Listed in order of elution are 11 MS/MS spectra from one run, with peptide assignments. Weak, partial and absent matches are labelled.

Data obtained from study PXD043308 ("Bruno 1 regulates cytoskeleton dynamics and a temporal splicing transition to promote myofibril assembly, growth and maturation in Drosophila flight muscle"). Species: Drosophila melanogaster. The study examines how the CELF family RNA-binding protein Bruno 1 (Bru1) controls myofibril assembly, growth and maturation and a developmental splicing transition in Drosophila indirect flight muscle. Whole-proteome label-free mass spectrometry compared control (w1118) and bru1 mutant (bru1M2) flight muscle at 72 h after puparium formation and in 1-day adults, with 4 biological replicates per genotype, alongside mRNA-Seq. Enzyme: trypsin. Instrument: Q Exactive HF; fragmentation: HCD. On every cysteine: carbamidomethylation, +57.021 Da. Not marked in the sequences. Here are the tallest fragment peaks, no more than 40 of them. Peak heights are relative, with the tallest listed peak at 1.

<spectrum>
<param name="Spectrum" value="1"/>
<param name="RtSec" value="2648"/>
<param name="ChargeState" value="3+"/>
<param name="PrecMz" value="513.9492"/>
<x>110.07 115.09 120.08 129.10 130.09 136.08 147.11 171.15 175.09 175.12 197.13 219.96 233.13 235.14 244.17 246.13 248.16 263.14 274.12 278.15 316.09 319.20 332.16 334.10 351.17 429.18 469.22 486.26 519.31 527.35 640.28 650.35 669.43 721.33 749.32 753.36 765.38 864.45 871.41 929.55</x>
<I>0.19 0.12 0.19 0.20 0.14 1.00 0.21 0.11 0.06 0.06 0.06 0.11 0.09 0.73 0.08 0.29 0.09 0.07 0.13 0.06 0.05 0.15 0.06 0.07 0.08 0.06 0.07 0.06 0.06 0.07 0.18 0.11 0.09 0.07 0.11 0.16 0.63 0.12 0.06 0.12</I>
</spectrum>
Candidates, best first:
1. AAPYAHPYAAPVLAK | 0.75
Annotated peaks: [(147.11, "y1"), (527.35, "y5"), (669.43, "y7"), (929.55, "y9"), (871.41, "b8"), (129.10, "y1-H2O"), (130.09, "y1-NH3"), (115.09, "a2"), (332.16, "APY internal"), (469.22, "PYAH internal"), (110.07, "immonium H"), (136.08, "immonium Y")]

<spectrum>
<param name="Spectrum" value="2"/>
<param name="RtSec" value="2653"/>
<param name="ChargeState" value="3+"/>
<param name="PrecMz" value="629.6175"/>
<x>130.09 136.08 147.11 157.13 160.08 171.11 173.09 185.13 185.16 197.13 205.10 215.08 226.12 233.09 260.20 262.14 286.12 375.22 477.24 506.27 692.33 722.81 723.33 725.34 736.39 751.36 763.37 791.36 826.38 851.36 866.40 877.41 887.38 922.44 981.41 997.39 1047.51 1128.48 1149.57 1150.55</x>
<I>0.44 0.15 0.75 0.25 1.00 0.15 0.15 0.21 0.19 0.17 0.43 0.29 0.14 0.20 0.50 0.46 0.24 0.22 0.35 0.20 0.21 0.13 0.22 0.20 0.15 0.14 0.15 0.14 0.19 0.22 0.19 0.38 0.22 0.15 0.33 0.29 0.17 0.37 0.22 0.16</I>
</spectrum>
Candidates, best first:
1. LAEQSERYDDMAQAMK isolated at M+1 | 0.70
Annotated peaks: [(147.11, "y1"), (722.81, "y12²⁺"), (851.36, "y14²⁺"), (185.13, "b2"), (130.09, "y1-NH3"), (157.13, "a2"), (136.08, "immonium Y")]

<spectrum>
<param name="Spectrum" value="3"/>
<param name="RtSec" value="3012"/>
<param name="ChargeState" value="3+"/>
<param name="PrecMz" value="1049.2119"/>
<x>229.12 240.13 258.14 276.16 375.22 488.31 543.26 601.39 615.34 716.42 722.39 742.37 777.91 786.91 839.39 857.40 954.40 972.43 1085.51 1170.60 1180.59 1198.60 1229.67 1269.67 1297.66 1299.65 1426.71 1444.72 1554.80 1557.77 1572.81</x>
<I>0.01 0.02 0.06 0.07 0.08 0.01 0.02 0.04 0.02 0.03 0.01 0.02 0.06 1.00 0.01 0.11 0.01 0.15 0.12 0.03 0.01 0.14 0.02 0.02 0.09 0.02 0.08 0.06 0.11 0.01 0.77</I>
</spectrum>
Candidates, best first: not identified

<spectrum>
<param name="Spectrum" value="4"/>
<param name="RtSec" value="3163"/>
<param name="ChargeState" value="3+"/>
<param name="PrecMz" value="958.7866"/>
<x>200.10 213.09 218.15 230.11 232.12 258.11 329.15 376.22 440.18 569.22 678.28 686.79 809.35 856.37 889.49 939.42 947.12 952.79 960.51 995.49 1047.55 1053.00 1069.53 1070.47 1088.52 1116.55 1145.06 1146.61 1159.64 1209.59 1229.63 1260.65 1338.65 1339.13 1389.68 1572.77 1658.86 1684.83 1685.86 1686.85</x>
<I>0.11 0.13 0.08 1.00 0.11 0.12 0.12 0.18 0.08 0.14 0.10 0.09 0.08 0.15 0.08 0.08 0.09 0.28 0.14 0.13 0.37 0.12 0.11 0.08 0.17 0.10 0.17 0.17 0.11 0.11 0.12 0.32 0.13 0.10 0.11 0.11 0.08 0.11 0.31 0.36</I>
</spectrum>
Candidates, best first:
1. QAEQELADAHEQLNEVSAQNASISAAK and a sodium ion in place of a proton (+21.982 Da), position not fixed by the fragments | 0.90
Annotated peaks: [(218.15, "y2"), (376.22, "y4"), (960.51, "y10"), (1047.55, "y11"), (1146.61, "y12"), (995.49, "y19²⁺"), (1053.00, "y20²⁺"), (1088.52, "y21²⁺"), (1145.06, "y22²⁺"), (1209.59, "y23²⁺"), (200.10, "b2"), (329.15, "b3"), (686.79, "b12²⁺"), (440.18, "b4-NH3"), (569.22, "b5-NH3"), (678.28, "b12-NH3²⁺"), (856.37, "b15-NH3²⁺"), (952.79, "precursor-H2O³⁺"), (230.11, "SAA internal"), (258.11, "EQ internal")]

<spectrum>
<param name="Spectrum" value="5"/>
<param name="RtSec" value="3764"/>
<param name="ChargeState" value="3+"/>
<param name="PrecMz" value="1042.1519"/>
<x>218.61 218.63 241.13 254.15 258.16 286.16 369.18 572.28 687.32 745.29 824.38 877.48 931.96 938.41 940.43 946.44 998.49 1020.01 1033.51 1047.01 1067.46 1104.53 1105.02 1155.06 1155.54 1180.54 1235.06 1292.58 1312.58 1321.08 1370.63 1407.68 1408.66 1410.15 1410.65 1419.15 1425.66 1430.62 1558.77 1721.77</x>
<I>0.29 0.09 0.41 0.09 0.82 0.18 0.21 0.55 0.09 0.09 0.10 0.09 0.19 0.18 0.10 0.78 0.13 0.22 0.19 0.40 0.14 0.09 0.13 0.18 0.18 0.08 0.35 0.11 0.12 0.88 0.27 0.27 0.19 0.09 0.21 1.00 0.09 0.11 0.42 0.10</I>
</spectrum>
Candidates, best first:
1. WVPVGDCTDTEIRADNLIENHDYSFR isolated at M+2 | 0.99
Protein match: Bent, isoform F (bt, D1YSG0)
Annotated peaks: [(572.28, "y4"), (687.32, "y5"), (824.38, "y6"), (938.41, "y7"), (1067.46, "y8"), (1180.54, "y9"), (1407.68, "y11"), (931.96, "y15²⁺"), (1047.01, "y17²⁺"), (1104.53, "y18²⁺"), (1155.06, "y19²⁺"), (1235.06, "y20²⁺"), (1292.58, "y21²⁺"), (1321.08, "y22²⁺"), (1370.63, "y23²⁺"), (1419.15, "y24²⁺"), (946.44, "y24³⁺"), (286.16, "b2"), (1312.58, "y22-NH3²⁺"), (1410.15, "y24-H2O²⁺"), (1410.65, "y24-NH3²⁺"), (258.16, "a2"), (254.15, "PVG internal"), (369.18, "PVGD internal")]

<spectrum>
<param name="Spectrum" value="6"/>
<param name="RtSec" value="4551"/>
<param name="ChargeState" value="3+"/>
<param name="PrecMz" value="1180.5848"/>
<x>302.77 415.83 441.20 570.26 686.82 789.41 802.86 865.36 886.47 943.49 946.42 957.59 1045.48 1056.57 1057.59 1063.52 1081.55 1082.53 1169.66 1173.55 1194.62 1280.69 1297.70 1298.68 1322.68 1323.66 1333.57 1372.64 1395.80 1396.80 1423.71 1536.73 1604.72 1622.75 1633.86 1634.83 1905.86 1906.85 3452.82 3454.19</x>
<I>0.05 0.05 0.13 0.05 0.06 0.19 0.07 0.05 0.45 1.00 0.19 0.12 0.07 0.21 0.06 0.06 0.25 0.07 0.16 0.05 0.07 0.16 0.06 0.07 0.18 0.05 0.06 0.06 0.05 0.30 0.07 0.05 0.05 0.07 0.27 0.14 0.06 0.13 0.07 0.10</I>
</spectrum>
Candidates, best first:
1. STHSNHPFHLVDYSPWPLTGAIGAMTTVSGMVK isolated at M+1 | 0.90
Annotated peaks: [(1081.55, "y11"), (1194.62, "y12"), (1322.68, "y14"), (1423.71, "y15"), (1633.86, "y17"), (1045.48, "b9"), (1372.64, "b12"), (686.82, "b12²⁺"), (1622.75, "b14"), (1905.86, "b16"), (1063.52, "y11-H2O"), (1604.72, "b14-H2O"), (802.86, "b14-H2O²⁺"), (1906.85, "b16 13C")]

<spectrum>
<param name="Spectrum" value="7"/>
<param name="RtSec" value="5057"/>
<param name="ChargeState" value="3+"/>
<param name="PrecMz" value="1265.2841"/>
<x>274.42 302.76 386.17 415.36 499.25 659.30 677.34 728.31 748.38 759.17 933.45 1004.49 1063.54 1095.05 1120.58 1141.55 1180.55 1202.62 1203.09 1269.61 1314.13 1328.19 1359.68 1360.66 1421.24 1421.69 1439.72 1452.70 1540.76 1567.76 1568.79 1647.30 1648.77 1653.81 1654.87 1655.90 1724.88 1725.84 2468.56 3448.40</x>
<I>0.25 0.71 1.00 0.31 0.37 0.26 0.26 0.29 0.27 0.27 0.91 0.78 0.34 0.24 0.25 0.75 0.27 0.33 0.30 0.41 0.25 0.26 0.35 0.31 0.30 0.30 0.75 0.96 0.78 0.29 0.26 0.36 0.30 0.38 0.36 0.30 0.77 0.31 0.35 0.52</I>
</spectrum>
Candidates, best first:
1. DAAQLCTQGESLDTLGM[Oxidation]FIALTGLQHAGQAMNTGVR isolated at M+2 | 0.90
Protein match: Complex I assembly factor Egm, mitochondrial (Egm, Q5U117)
Annotated peaks: [(677.34, "y6"), (748.38, "y7"), (933.45, "y9"), (1004.49, "y10"), (1141.55, "y11"), (1269.61, "y12"), (1439.72, "y14"), (1540.76, "y15"), (1724.88, "y17"), (1095.05, "y21²⁺"), (1359.68, "y26²⁺"), (1452.70, "y28²⁺"), (1647.30, "y31²⁺"), (386.17, "b4"), (499.25, "b5"), (1421.69, "y14-H2O")]

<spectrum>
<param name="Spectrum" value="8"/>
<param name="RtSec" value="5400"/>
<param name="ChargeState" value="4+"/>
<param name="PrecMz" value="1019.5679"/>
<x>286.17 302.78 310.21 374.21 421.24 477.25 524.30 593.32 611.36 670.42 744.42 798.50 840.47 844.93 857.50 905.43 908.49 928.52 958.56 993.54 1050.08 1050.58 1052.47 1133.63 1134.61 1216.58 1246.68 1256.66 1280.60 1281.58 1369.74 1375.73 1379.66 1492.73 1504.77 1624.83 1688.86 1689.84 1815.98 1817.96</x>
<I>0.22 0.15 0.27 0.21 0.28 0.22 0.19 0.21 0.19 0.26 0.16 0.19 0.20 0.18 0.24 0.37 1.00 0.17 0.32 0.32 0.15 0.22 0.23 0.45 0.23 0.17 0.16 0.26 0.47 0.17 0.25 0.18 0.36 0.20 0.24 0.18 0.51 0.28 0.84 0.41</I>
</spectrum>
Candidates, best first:
1. ATLYPYLLEKITPTLQELGIPTIEELGYDKPELALK isolated at M+2 | 0.90
Protein match: Cytochrome c oxidase subunit 5A, mitochondrial (COX5A, Q94514)
Annotated peaks: [(670.42, "y6"), (798.50, "y7"), (1133.63, "y10"), (1375.73, "y12"), (1504.77, "y13"), (1815.98, "y16"), (908.49, "y16²⁺"), (993.54, "y18²⁺"), (1050.08, "y19²⁺"), (286.17, "b3"), (374.21, "LYP internal"), (524.30, "PELAL internal"), (1050.58, "y19²⁺ 13C")]

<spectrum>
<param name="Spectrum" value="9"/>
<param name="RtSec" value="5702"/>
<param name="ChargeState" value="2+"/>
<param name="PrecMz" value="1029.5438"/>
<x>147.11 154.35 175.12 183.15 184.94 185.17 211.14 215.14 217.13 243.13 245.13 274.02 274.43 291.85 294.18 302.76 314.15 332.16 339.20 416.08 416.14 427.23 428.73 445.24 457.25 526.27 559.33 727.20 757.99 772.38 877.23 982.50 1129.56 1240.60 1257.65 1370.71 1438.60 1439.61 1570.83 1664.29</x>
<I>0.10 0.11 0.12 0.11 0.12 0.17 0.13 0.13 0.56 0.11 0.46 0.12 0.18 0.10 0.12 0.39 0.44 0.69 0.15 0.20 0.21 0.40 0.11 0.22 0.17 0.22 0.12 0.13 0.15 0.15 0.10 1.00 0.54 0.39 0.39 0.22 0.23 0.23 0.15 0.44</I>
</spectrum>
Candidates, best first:
1. EIPFSLIQFPLWEYFK isolated at M+1 | 0.99
Protein match: S-adenosylmethionine mitochondrial carrier protein homolog (CG4743, Q9VBN7)
Annotated peaks: [(147.11, "y1"), (294.18, "y2"), (457.25, "y3"), (772.38, "y5"), (982.50, "y7"), (1129.56, "y8"), (1257.65, "y9"), (1370.71, "y10"), (1570.83, "y12"), (243.13, "b2"), (1240.60, "y9-NH3"), (215.14, "a2"), (314.15, "PFS-H2O internal"), (332.16, "PFS internal"), (445.24, "IPFS internal"), (526.27, "PLWE internal")]

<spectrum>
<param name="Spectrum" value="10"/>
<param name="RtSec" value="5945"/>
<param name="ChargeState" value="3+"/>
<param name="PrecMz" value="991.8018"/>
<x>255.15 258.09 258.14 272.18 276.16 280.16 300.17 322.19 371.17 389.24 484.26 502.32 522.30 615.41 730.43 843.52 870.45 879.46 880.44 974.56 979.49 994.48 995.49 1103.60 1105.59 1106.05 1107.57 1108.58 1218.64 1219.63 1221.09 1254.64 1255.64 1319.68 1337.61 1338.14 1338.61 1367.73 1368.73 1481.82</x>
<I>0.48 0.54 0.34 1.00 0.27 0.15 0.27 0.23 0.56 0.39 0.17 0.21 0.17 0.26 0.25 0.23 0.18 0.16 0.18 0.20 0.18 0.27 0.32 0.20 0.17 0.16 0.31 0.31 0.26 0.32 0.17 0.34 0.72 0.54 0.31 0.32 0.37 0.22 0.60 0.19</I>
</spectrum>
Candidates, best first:
1. WLTDQTSSDQIEDITDEMLDLIIEK with a sodium ion in place of a proton (+21.982 Da); the site is not settled | 0.40
Annotated peaks: [(276.16, "y2"), (389.24, "y3"), (502.32, "y4"), (615.41, "y5"), (730.43, "y6"), (843.52, "y7"), (974.56, "y8"), (1103.60, "y9"), (1218.64, "y10"), (1319.68, "y11"), (1337.61, "y23²⁺"), (300.17, "b2"), (258.14, "y2-H2O"), (272.18, "a2"), (1219.63, "y10 13C")]

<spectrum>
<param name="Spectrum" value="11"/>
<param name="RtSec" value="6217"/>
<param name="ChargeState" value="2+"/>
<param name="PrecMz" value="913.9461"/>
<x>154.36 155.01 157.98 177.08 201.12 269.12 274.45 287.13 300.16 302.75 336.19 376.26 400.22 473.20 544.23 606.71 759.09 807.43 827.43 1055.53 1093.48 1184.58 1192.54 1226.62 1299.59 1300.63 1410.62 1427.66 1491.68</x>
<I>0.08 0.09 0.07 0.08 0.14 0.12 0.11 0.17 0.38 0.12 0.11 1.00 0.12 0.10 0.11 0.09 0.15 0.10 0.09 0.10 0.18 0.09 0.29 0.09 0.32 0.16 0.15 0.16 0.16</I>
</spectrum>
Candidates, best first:
1. ATNLQDELDAVIADLGF + a sodium ion in place of a proton (+21.982 Da) (site open) | 0.90
Protein match: Sarcomere length short, isoform B (sals, Q9VGN4)
Annotated peaks: [(336.19, "y3"), (473.20, "y4"), (544.23, "y5"), (827.43, "y8"), (1055.53, "y10"), (1184.58, "y11"), (1299.59, "y12"), (1427.66, "y13"), (287.13, "b3"), (400.22, "b4"), (1491.68, "b14"), (1410.62, "y13-NH3"), (269.12, "b3-H2O"), (300.16, "LDA internal")]